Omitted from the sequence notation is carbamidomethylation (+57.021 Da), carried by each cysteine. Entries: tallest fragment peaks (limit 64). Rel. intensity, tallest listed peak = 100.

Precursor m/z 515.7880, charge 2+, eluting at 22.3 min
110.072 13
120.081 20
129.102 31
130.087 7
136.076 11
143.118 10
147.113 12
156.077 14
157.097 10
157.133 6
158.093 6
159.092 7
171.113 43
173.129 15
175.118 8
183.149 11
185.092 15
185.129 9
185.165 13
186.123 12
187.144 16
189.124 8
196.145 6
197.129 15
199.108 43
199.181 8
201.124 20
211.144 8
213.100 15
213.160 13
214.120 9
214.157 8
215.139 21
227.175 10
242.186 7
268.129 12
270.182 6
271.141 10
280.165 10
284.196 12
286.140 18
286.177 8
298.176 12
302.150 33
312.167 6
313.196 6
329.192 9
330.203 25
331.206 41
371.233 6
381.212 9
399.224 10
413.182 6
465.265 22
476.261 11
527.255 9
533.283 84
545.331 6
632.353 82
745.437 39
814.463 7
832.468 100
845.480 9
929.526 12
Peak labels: 175.118 [y1 +R] | 329.192 [y3 +GP] | 476.261 [y4 +F] | 533.283 [y5 +G] | 632.353 [y6 +V] | 745.437 [y7 +L] | 832.468 [y8 +S] | 929.526 [y9 +P] | 465.265 [y9(2+)] | 199.108 [b2 +TP] | 286.140 [b3 +S] | 399.224 [b4 +L] | 158.093 [y1-NH3] | 312.167 [y3-NH3] | 814.463 [y8-H2O] | 268.129 [b3-H2O] | 381.212 [b4-H2O] | 171.113 [a2] | 129.102 [internal-VG-CO] | 157.097 [internal-VG] | 173.129 [internal-SL-CO] | 185.092 [internal-PS] | 185.165 [internal-LV-CO] | 201.124 [internal-SL] | 213.160 [internal-LV] | 270.182 [internal-LVG] | 280.165 [internal-PSL-H2O] | 298.176 [internal-PSL] | 302.150 [internal-FGP] | 120.081 [imm(F)]
Top hit: TPSLVGFGPR [0.99]
Molecular formula: C47H75N13O13
Theoretical neutral mass: 1029.5607 Da
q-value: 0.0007
From protein: Heat shock protein homolog SSE2 (SSE2, P32590)
Residues: 36-45
Species: Saccharomyces cerevisiae
Specificity: one end was not made by the enzyme

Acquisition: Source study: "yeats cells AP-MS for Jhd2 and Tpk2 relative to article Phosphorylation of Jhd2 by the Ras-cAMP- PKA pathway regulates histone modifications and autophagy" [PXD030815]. The sample was obtained from Saccharomyces cerevisiae. Yeast grown in YPD to OD600 1.0; bead-beater lysis; anti-FLAG or IgG bead pull-down of tagged bait; on-bead reduction, alkylation, trypsin digestion; C18 desalting; nanoLC (PepMap C18, 70 min gradient) on Q Exactive HF, DDA; Proteome Discoverer search with phosphosites. Sample details: material: affinity-purified protein complexes from cell lysate; medium: YPD rich medium; time: grown to OD600 1.0; extract: anti-FLAG or IgG bead affinity purification, on-bead trypsin digest. Peptides were produced with trypsin as the protease. Note that the data were acquired on Q Exactive HF with HCD fragmentation.